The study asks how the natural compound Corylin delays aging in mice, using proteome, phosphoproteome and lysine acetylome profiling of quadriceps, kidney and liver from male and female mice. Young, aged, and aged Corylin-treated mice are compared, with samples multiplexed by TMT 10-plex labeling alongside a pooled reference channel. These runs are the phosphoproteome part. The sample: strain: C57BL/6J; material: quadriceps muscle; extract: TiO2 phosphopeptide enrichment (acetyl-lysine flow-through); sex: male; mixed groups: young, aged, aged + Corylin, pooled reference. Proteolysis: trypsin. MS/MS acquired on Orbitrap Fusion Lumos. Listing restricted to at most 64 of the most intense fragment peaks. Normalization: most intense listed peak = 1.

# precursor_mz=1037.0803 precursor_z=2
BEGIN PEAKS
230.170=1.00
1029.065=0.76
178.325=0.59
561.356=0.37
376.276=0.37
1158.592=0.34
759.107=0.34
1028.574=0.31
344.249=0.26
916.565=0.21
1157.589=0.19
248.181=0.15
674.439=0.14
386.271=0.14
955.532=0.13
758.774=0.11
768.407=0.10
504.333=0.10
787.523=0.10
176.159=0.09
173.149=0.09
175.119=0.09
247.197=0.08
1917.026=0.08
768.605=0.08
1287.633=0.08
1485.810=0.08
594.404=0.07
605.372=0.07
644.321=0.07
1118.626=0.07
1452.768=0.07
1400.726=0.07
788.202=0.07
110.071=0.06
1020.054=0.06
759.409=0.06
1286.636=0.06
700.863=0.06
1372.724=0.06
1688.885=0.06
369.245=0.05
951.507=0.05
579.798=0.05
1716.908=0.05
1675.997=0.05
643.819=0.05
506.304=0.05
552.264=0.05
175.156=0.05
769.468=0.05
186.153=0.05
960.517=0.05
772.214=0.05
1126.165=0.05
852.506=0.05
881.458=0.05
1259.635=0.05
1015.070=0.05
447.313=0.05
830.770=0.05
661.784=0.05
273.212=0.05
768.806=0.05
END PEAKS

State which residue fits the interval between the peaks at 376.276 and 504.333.
The residue matching the gap of 128.057 is glutamine (Q), residue mass 128.059.

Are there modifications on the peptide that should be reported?
Yes, modified as follows: a TMT 6/10/11-plex tag on the N-terminus and a TMT 6/10/11-plex tag on K14.

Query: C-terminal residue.
K (lysine).

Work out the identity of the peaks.
y1+ = 376.276, y2+ = 504.333, y3+ = 561.356, y4+ = 674.439, y5+ = 787.523, y6+ = 916.565, y8+ = 1118.626, b1+ = 386.271, b4+ = 769.468, b6+ = 955.532, b8+ = 1157.589, b9+ = 1286.636, b9++ = 643.819, b2-NH3+ = 506.304, b3-NH3+ = 605.372, a3+ = 594.404, precursor-NH3++ = 1028.574, immonium H = 110.071, tag ion = 230.170, b9++ iso1 = 644.321, b9+ iso1 = 1287.633

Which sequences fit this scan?
[TMT6plex]-RHVFGESDELIGQK[TMT6plex]
ID confidence: 99%
Lower-ranked matches: none close

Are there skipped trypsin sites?
The count is 1, after R1.

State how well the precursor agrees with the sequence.
Theoretical m/z 1037.0783; mass error +1.9 ppm.